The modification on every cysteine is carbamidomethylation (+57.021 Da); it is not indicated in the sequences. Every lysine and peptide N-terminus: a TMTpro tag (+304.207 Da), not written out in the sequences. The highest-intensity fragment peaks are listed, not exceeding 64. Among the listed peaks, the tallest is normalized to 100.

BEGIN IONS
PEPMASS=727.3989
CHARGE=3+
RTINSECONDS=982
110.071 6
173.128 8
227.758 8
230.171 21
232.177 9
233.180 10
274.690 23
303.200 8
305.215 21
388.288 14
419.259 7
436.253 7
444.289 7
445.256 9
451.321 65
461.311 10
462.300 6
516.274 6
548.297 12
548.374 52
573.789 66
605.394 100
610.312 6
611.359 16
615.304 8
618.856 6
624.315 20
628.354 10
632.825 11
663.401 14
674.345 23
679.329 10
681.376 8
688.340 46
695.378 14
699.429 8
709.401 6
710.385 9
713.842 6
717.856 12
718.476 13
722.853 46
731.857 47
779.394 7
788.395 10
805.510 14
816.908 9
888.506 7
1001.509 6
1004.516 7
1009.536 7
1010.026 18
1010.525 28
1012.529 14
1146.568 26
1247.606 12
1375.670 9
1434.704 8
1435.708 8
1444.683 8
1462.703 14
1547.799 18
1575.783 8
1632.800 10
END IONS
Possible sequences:
1. RPSQEEDTQSIGPK (high, 99%)
PTMs: only the fixed ones
Monoisotopic mass: 2179.1730 Da
Intensity explained: 66%
Cleavages seen: 9 of 13
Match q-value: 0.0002
Protein match: Cryptochrome-1 (CRY1, Q16526)
Species: Homo sapiens
Stretches of unproven order: P2-E6
Ion assignments:
451.32,y1
548.37,y2
274.69,y2++
605.39,y3
303.20,y3++
718.48,y4
805.51,y5
461.31,b1
516.27,b6++
1146.57,b7
573.79,b7++
1247.61,b8
624.32,b8++
1375.67,b9
688.34,b9++
1462.70,b10
731.86,b10++
1575.78,b11
788.40,b11++
1632.80,b12
816.91,b12++
615.30,b8-H2O++
679.33,b9-H2O++
1444.68,b10-H2O
722.85,b10-H2O++
779.39,b11-H2O++
1434.70,a10
1547.80,a11
305.22,whole tag
1435.71,a10 iso1

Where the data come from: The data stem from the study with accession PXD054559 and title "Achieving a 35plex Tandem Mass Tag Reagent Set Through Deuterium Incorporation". Biological source: Homo sapiens. The study extends TMTpro isobaric tagging to a 35-plex set by adding deuterium-containing reporter variants, normalising non-deuterated and deuterated channels as separate sub-plexes joined by a bridge channel. The approach was applied to compare protein expression between human cell lines and to a cysteine chemoproteomics experiment for compounds binding Pin1 cysteine-113. Recorded for this sample: material: cells. For digestion, trypsin was used. Fragmentation: HCD.